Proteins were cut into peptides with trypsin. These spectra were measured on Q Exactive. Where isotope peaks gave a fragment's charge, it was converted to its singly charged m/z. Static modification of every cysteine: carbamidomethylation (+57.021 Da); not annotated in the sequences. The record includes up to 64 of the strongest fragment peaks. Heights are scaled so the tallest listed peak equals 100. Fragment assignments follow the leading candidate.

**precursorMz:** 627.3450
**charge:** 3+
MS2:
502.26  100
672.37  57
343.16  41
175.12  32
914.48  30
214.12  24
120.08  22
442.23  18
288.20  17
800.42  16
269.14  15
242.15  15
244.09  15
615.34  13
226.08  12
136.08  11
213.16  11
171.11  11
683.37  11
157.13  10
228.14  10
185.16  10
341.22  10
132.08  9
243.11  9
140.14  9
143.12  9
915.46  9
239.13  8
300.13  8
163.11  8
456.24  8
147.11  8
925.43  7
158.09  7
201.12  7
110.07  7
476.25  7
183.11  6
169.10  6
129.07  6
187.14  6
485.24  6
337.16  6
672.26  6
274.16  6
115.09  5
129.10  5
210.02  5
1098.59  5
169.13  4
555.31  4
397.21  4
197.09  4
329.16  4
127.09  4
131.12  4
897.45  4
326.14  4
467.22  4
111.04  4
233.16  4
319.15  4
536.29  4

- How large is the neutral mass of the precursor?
  Neutral mass = 3 × (m/z − 1.00728) = 1879.013 Da.

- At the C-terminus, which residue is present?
  Arginine (R)

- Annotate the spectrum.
  y1 at 175.12; y4 at 502.26; y5 at 615.34; y6 at 672.37; y7 at 800.42; y8 at 914.48; y10 at 1098.59; b2 at 214.12; b3 at 343.16; b4 at 442.23; b5 at 555.31; b6 at 683.37; y1-NH3 at 158.09; y4-NH3 at 485.24; y8-NH3 at 897.45; b2-NH3 at 197.09; b3-NH3 at 326.14; int VA-CO at 143.12; int VA at 171.11; int VL-CO at 185.16; int VL at 213.16; int NE-H2O at 226.08; int QV at 228.14; int LQ at 242.15; int NQ at 243.11; int NE at 244.09; int NQG at 300.13; int VLQ at 341.22; int NEVL at 456.24

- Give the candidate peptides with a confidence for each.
  VNEVLQVAINQGLPTER, very high, 99%

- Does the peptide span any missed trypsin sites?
  None were missed.